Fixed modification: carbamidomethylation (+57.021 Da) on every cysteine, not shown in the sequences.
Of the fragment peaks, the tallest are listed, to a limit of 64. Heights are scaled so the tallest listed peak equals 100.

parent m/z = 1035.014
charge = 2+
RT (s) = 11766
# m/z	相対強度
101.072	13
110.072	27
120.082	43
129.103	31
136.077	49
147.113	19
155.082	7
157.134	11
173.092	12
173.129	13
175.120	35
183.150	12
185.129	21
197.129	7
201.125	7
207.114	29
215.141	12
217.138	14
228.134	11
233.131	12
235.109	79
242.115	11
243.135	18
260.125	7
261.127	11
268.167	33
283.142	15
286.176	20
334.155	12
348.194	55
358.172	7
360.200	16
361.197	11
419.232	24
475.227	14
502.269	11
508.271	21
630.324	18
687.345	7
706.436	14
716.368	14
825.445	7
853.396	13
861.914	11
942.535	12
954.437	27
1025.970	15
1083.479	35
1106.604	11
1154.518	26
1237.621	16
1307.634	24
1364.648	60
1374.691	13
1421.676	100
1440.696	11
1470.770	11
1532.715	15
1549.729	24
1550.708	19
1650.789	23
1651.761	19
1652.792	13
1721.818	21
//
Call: AYIATQGPLAETTEDFWR
Est. probability: 90%
Monoisotopic mass: 2067.9902 Da; Explained intensity: 66%; Backbone bonds with an ion: 13 of 17; Precursor neutral mass: 2068.013 Da
Marked peaks: 101.07: Q immonium | 120.08: F immonium | 136.08: Y immonium | 155.08: internal-GP | 157.13: internal-IA-CO | 173.09: internal-AT | 175.12: y1 | 185.13: internal-IA | 207.11: a2 | 235.11: b2 | 268.17: internal-GPL | 283.14: internal-QGP | 286.18: internal-IAT | 334.16: internal-FW | 348.19: b3 | 358.17: internal-ATQG | 361.20: y2 | 419.23: b4 | 502.27: b5-H2O | 508.27: y3 | 630.32: b6-H2O | 687.35: b7-H2O | 853.40: y6 | 954.44: y7 | 1083.48: y8 | 1154.52: y9 | 1364.65: y11 | 1421.68: y12 | 1532.72: y13-NH3 | 1549.73: y13 | 1650.79: y14 | 1721.82: y15

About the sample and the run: The sample was taken from Homo sapiens. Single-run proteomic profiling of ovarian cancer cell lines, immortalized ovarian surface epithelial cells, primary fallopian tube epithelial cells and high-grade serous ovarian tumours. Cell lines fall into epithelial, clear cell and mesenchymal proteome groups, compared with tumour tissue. Recorded for this sample: material: cell line; clinical group: cervical cancer; strain: ME180C13. Note that fragmentation was by HCD.